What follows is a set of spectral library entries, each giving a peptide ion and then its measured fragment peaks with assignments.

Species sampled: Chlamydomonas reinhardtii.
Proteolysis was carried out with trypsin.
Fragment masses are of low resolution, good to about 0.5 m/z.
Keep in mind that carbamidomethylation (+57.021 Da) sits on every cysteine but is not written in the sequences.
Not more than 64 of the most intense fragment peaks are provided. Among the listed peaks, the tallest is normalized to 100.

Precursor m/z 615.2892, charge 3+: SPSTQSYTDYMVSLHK
298.18 (int. 7)
400.25 (int. 7)
411.23 (int. 7)
432.05 (int. 10)
439.46 (int. 17) [y7^2+]
456.38 (int. 30)
457.30 (int. 9)
484.34 (int. 29) [y4 or b9^2+]
485.37 (int. 13)
523.41 (int. 30)
533.50 (int. 7)
542.31 (int. 19)
547.21 (int. 11) [y9^2+]
548.02 (int. 27)
554.00 (int. 8) [y14^3+]
565.58 (int. 8)
579.04 (int. 7)
580.50 (int. 14)
583.38 (int. 35) [y5]
584.42 (int. 13) [y5 isotope]
586.48 (int. 70) [y15^3+]
588.46 (int. 14) [b6]
593.63 (int. 8)
596.47 (int. 17)
597.58 (int. 100)
603.54 (int. 57)
605.19 (int. 8)
606.16 (int. 38)
606.93 (int. 14)
672.53 (int. 34) [y11^2+]
673.43 (int. 8)
683.43 (int. 15)
707.67 (int. 25)
708.61 (int. 8)
714.48 (int. 26) [y6]
715.47 (int. 14) [y6 isotope]
727.64 (int. 20)
728.49 (int. 9)
736.58 (int. 30) [y12^2+]
737.53 (int. 8)
754.48 (int. 13)
757.39 (int. 10)
772.07 (int. 10) [b14-H2O^2+]
774.52 (int. 13)
787.09 (int. 41) [y13^2+]
787.96 (int. 8)
816.42 (int. 12)
817.51 (int. 24)
818.51 (int. 23)
821.57 (int. 36)
824.47 (int. 8)
830.43 (int. 73) [y14^2+]
831.08 (int. 71)
840.55 (int. 7) [b15-H2O^2+]
849.63 (int. 13) [b15^2+]
862.58 (int. 9)
863.54 (int. 8)
870.23 (int. 8)
878.73 (int. 7)
923.63 (int. 8)
967.50 (int. 19) [b9]
968.45 (int. 7) [b9 isotope]
1002.68 (int. 7)
1130.52 (int. 10) [b10]
ID confidence: firm, 99%

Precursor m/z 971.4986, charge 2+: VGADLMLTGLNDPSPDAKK
558.19 (int. 13) [y5]
594.52 (int. 35)
595.48 (int. 14)
596.38 (int. 9)
724.48 (int. 9) [y7-H2O]
741.80 (int. 6)
742.47 (int. 100) [y7]
743.53 (int. 41) [y7 isotope]
744.47 (int. 12)
754.57 (int. 8)
760.73 (int. 29)
761.61 (int. 21)
764.59 (int. 12)
783.50 (int. 11) [b8-H2O]
786.54 (int. 10)
787.46 (int. 8)
797.60 (int. 7)
800.69 (int. 15) [y15^2+]
801.60 (int. 9)
858.39 (int. 14) [b9 or y16^2+]
864.17 (int. 32)
868.29 (int. 7)
876.94 (int. 7)
877.98 (int. 12)
884.08 (int. 7)
887.47 (int. 11)
893.68 (int. 10) [y17^2+]
900.91 (int. 8)
907.00 (int. 9)
914.24 (int. 7)
917.72 (int. 9)
922.33 (int. 11) [y18^2+]
923.06 (int. 31)
936.33 (int. 8)
939.96 (int. 8)
944.53 (int. 7)
945.71 (int. 7)
953.72 (int. 28)
954.51 (int. 14)
962.77 (int. 7) [p-H2O^2+]
1004.89 (int. 7)
1035.97 (int. 13)
1036.84 (int. 8)
1037.69 (int. 7)
1084.69 (int. 13) [y10]
1107.58 (int. 15)
1141.63 (int. 26) [y11]
1142.60 (int. 21) [y11 isotope]
1146.85 (int. 30)
1147.83 (int. 13)
1159.90 (int. 11)
1160.89 (int. 13)
1183.64 (int. 9) [b12-NH3]
1187.86 (int. 13)
1188.79 (int. 10)
1200.69 (int. 43) [b12]
1201.69 (int. 33) [b12 isotope]
1202.71 (int. 10)
1223.64 (int. 7)
1242.77 (int. 30) [y12]
1243.78 (int. 19) [y12 isotope]
1244.86 (int. 9)
1355.85 (int. 17) [y13]
1356.81 (int. 18)
ID confidence: firm, 99%

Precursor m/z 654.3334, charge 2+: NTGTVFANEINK
216.18 (int. 6) [b2]
356.14 (int. 4)
374.10 (int. 9) [b4 or y3]
455.25 (int. 16) [b5-H2O]
473.20 (int. 6) [b5]
503.36 (int. 6) [y4]
511.82 (int. 24)
512.49 (int. 11)
523.46 (int. 6)
524.55 (int. 10)
525.27 (int. 5)
544.89 (int. 7)
547.32 (int. 10)
556.18 (int. 14)
558.46 (int. 7)
565.67 (int. 4)
584.27 (int. 5)
587.13 (int. 5)
588.70 (int. 4)
597.74 (int. 7)
599.54 (int. 4)
600.35 (int. 37) [y5-NH3]
602.25 (int. 6) [b6-H2O]
603.32 (int. 7) [b6-NH3]
615.76 (int. 4)
617.32 (int. 10) [y5]
618.28 (int. 28)
619.26 (int. 18)
620.28 (int. 4)
621.11 (int. 4)
623.54 (int. 4)
633.94 (int. 6)
635.62 (int. 7)
636.44 (int. 100)
637.59 (int. 8)
641.31 (int. 15)
642.32 (int. 16)
643.56 (int. 5)
645.27 (int. 61) [p-H2O^2+]
645.92 (int. 42)
674.37 (int. 4) [b7-NH3]
676.86 (int. 4)
688.42 (int. 14) [y6]
689.36 (int. 5) [y6 isotope]
703.52 (int. 5)
707.35 (int. 5)
729.56 (int. 6)
758.28 (int. 5)
768.14 (int. 5)
777.85 (int. 9)
781.47 (int. 5)
784.45 (int. 4)
835.49 (int. 39) [y7]
836.42 (int. 14) [y7 isotope]
837.48 (int. 4)
838.45 (int. 4)
889.15 (int. 8)
934.54 (int. 17) [y8]
935.59 (int. 8) [y8 isotope]
1035.61 (int. 4) [y9]
1036.64 (int. 4)
1047.63 (int. 4) [b10]
1092.66 (int. 14) [y10]
1093.70 (int. 10) [y10 isotope]
ID confidence: firm, 99%

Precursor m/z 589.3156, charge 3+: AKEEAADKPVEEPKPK
200.11 (int. 4) [b2]
226.15 (int. 4)
244.19 (int. 4) [y2]
245.03 (int. 3)
278.98 (int. 13)
279.97 (int. 5)
281.02 (int. 4)
305.03 (int. 3)
321.89 (int. 28)
322.92 (int. 100)
323.98 (int. 19)
329.30 (int. 3) [b3]
410.95 (int. 8)
412.07 (int. 7)
453.28 (int. 5)
462.38 (int. 8)
469.26 (int. 8) [y4]
526.34 (int. 5) [y9^2+]
527.03 (int. 11)
540.62 (int. 3)
545.08 (int. 6)
550.23 (int. 3)
552.54 (int. 3)
556.29 (int. 4)
559.41 (int. 6)
560.15 (int. 4)
561.44 (int. 4)
562.23 (int. 3)
563.17 (int. 4)
565.76 (int. 6)
568.23 (int. 7)
571.09 (int. 24)
572.01 (int. 34)
572.97 (int. 7)
573.66 (int. 4)
575.08 (int. 5)
577.35 (int. 6)
578.41 (int. 9)
579.31 (int. 6)
580.07 (int. 7)
580.94 (int. 4)
582.06 (int. 4)
583.30 (int. 5)
600.60 (int. 3)
619.38 (int. 5) [y11^2+]
630.04 (int. 3)
640.37 (int. 4)
649.48 (int. 6)
655.00 (int. 13) [y12^2+]
658.58 (int. 3)
660.46 (int. 3)
677.33 (int. 5)
678.05 (int. 3)
692.52 (int. 3)
710.57 (int. 4)
715.53 (int. 4)
719.52 (int. 15) [y13^2+]
762.09 (int. 9) [b14^2+]
775.07 (int. 17) [y14-H2O^2+]
784.09 (int. 44) [y14^2+]
784.78 (int. 17)
819.71 (int. 4)
843.45 (int. 4) [b8]
923.59 (int. 7) [y8]
ID confidence: firm, 99%

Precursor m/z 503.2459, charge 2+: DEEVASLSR
175.01 (int. 13) [y1]
203.12 (int. 12)
245.12 (int. 24) [b2 or y2-NH3]
262.19 (int. 17) [y2]
272.19 (int. 12)
278.97 (int. 14)
281.01 (int. 9)
336.17 (int. 12)
374.07 (int. 40) [b3]
375.14 (int. 21)
386.13 (int. 9)
388.19 (int. 10)
421.12 (int. 15)
431.07 (int. 13)
438.20 (int. 19)
439.51 (int. 26)
449.14 (int. 44)
450.23 (int. 20)
454.06 (int. 11)
454.84 (int. 28)
457.23 (int. 38)
462.30 (int. 40) [y4]
463.38 (int. 16) [y4 isotope]
470.88 (int. 27)
473.10 (int. 59) [b4]
474.15 (int. 13) [b4 isotope]
480.42 (int. 13)
481.41 (int. 12)
482.64 (int. 12)
484.21 (int. 26)
485.27 (int. 60)
486.34 (int. 54)
487.52 (int. 11)
490.83 (int. 21)
491.83 (int. 37)
492.67 (int. 14)
493.95 (int. 100) [p-H2O^2+]
494.77 (int. 56)
496.82 (int. 10)
522.19 (int. 13)
533.25 (int. 67) [y5]
534.26 (int. 21) [y5 isotope]
544.18 (int. 24) [b5]
548.23 (int. 18)
556.28 (int. 67)
557.30 (int. 24)
560.30 (int. 13)
568.63 (int. 15)
619.25 (int. 9)
631.17 (int. 12) [b6]
632.30 (int. 54) [y6]
633.26 (int. 22) [y6 isotope]
635.24 (int. 22)
669.26 (int. 13)
670.31 (int. 10)
675.11 (int. 10)
675.84 (int. 17)
693.72 (int. 10)
726.41 (int. 52)
727.39 (int. 18)
744.27 (int. 10) [b7]
749.46 (int. 9)
761.38 (int. 46) [y7]
762.37 (int. 15) [y7 isotope]
ID confidence: firm, 99%